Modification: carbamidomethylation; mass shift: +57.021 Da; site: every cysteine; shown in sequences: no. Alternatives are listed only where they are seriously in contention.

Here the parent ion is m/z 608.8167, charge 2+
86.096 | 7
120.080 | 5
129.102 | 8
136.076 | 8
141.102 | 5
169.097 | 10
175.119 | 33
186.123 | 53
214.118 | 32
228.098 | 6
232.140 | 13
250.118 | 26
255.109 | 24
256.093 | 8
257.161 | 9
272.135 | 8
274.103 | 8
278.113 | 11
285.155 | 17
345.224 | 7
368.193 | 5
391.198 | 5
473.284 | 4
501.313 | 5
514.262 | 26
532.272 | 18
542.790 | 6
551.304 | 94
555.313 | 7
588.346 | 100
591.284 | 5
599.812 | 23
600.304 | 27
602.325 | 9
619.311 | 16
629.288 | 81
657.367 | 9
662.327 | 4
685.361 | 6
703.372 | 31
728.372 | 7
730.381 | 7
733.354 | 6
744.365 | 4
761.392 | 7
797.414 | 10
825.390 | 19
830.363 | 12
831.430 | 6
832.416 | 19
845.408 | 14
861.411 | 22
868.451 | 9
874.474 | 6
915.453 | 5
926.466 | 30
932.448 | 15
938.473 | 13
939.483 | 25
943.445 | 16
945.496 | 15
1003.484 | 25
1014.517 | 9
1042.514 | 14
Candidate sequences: {"DRIEN[Deamidated]SGGLVR": 0.99}
Modifications: deamidation on N5
Calculated mass: 1215.6208 Da
Stretches of unproven order: none
Matched peaks: y6 (588.346) | y10++ (551.304) | b5 (629.288) | y1 (175.119) | y7 (703.372) | prec-NH3++ (600.304) | b4 (514.262) | b2-NH3 (255.109) | prec-H2O++ (599.812) | y8 (832.416) | b9 (943.445) | y9 (945.496) | b10 (1042.514) | b8 (830.363) | y2-NH3 (257.161) | a10 (1014.517) | b2 (272.135) | imm L/I (86.096) | y7-H2O (685.361) | y10-NH3++ (542.790) | y5 (501.313) | a9 (915.453) | b3-NH3 (368.193)

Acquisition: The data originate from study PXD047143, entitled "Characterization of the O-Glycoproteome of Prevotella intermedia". The sample was prepared from Prevotella intermedia ATCC 25611 = DSM 20706. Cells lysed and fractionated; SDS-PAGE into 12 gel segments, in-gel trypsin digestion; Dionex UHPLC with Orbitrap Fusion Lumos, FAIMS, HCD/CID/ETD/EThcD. Sample details: strain: ATCC 25611. The enzyme used for digestion was trypsin. The data come from Orbitrap Fusion Lumos.